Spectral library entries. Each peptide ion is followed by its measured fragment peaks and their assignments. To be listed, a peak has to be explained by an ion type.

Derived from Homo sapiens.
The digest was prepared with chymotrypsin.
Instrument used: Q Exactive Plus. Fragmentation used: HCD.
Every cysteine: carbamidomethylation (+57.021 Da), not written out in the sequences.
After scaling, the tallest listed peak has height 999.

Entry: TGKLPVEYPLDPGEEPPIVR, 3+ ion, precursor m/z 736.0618
102.06 67 immonium E
136.08 300 immonium Y
155.08 117 internal PG
169.13 61 internal PV-CO
183.15 178 internal LP-CO
197.13 71 internal PV
211.14 135 internal LP
213.09 65 internal DP
284.12 131 internal PGE
287.17 62 b3
291.19 154 y5++
326.17 803 internal PVE
400.26 181 b4
413.17 191 internal PGEE
484.33 88 y4
489.24 236 internal PVEY
493.27 66 b9++
497.27 692 y9++
554.78 66 y10++
581.38 895 y5
596.38 73 b6
659.86 120 y12++
710.42 222 y6
725.42 192 b7
741.39 53 y13++
804.90 150 b15-NH3++
860.49 60 a8
870.47 75 b8-H2O
888.48 430 b8
896.48 300 y8
993.54 999 y9
1108.57 206 y10
1213.65 230 b11
Confidence in the match: confident

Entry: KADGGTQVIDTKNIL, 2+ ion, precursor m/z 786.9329
101.07 91 immonium Q
200.14 546 b2
228.13 397 internal QV
230.15 205 internal TK
315.17 264 b3
344.19 93 internal TKN
457.28 98 internal TKNI
487.32 109 y4
530.26 186 b6
588.37 224 y5
598.82 92 b12-H2O++
599.32 102 b12-H2O++ M+1
607.82 123 b12++
655.84 390 b13-H2O++
656.33 500 b13-NH3++
658.31 177 b7
664.84 999 b13++
685.39 127 y6-H2O
703.40 147 y6
712.38 109 b14-H2O++
712.87 172 b14-NH3++
721.38 671 b14++
729.39 89 a8
757.38 417 b8
777.93 125 p-H2O++
778.42 302 p-NH3++
816.48 104 y7
870.47 506 b9
985.49 648 b10
1068.53 126 b11-H2O
1086.55 354 b11
1214.64 287 b12
1373.72 73 y13
Confidence in the match: confident

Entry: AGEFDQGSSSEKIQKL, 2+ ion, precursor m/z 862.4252
101.07 123 a2
102.06 177 immonium E
120.08 226 immonium F
129.07 353 b2
187.07 219 internal GE
230.11 86 a3
242.15 110 internal IQ
243.17 110 y2-NH3
244.09 98 internal DQ
257.16 126 internal QK
258.11 972 b3
260.20 999 y2
263.10 98 internal FD
277.12 137 internal EF
334.14 145 internal GEF
370.24 327 y3-H2O
371.23 331 y3-NH3
377.18 197 a4
388.26 299 y3
391.16 133 internal FDQ
405.18 208 b4
449.17 103 internal GEFD
501.34 218 y4
502.19 152 b5-H2O
520.20 426 b5
594.32 176 y11-NH3++
602.83 136 y11++
629.43 266 y5
630.25 97 b6-H2O
648.26 149 b6
660.35 147 y12++
733.88 308 y13++
758.48 86 y6
796.88 97 b15++
798.40 93 y14++
826.91 102 y15++
853.42 255 p-H2O++
853.92 351 p-NH3++
1019.57 251 y9
1076.59 796 y10
1187.63 285 y11-NH3
1204.65 250 y11
1223.52 116 b12
1318.59 104 b13-H2O
1319.68 349 y12
1336.60 342 b13
1464.66 314 b14
Confidence in the match: confident

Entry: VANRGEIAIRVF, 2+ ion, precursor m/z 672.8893
102.06 220 immonium E
120.08 999 immonium F
143.12 293 a2
166.09 684 y1
171.11 326 b2
265.15 130 y2
421.26 149 y3
441.26 237 b4
532.30 156 b10-NH3++
540.82 946 b10++
590.35 215 b11++
605.38 162 y5
627.32 264 b6
663.89 156 p-H2O++
664.38 483 p-NH3++
718.46 270 y6
740.41 129 b7
811.44 330 b8
904.53 460 y8
924.53 164 b9
1063.60 234 b10-NH3
1157.63 130 y10-NH3
Confidence in the match: confident